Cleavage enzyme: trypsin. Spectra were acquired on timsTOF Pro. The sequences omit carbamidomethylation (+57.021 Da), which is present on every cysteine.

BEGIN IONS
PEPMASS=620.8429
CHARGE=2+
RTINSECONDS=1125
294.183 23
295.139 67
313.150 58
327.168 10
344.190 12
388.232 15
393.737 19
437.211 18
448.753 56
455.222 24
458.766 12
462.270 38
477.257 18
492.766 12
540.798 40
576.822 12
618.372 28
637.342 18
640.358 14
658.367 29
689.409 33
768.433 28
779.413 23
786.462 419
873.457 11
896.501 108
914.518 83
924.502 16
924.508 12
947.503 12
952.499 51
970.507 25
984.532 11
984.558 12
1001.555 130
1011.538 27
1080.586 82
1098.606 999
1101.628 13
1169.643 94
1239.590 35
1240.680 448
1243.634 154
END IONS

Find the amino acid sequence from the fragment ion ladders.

The precursor is at m/z 620.8429, its charge is 2+, and its neutral mass is 1239.671 Da.

Here is the y series, read from the C-terminus and starting from water plus a proton (19.018):
y2 294.183: +275.165 = possibly F + K
y4 462.270: +168.087 = possibly A + P
y5 618.372: +156.102 = R
y6 689.409: +71.037 = A
y7 786.462: +97.053 = P
y8 914.518: +128.056 = Q
y9 1001.555: +87.037 = S
y10 1098.606: +97.051 = P
y11 1169.643: +71.037 = A
Gap between the last y ion and the whole peptide (MH+): 71.04 = A

Reading the b ions from the N-terminus, with a proton (1.007) as the start:
b ion 327.168: +326.161 = an unresolved gap
b ion 455.222: +128.054 = Q
b ion 779.413: +324.191 = an unresolved gap
b ion 947.503: +168.090 = possibly A + P
The last b ion falls 275.16 short of MH+ minus water, which corresponds to possibly F + K

Combined: AAPSQPAR[gap 168.090][gap 275.165]. These steps give only the mass of each gap.

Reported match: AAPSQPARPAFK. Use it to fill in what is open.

168.090 = PA (calculated 168.090)
275.165 = FK (calculated 275.163)
Total: 1239.672 Da calculated, 1239.671 Da from the precursor.

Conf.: 0.99
Fragment ions:
294.183,y2
295.139,int PSQ-H2O
313.150,int PSQ
327.168,b4
393.737,y7++
437.211,b5-H2O
455.222,b5
462.270,y4
492.766,y9-NH3++
540.798,y10-H2O++
576.822,y11-NH3++
618.372,y5
637.342,int PSQPAR
640.358,int PARPAF
689.409,y6
779.413,b8
786.462,y7
914.518,y8
947.503,b10
984.532,y9-NH3
1001.555,y9
1080.586,y10-H2O
1098.606,y10
1169.643,y11
1240.680,precursor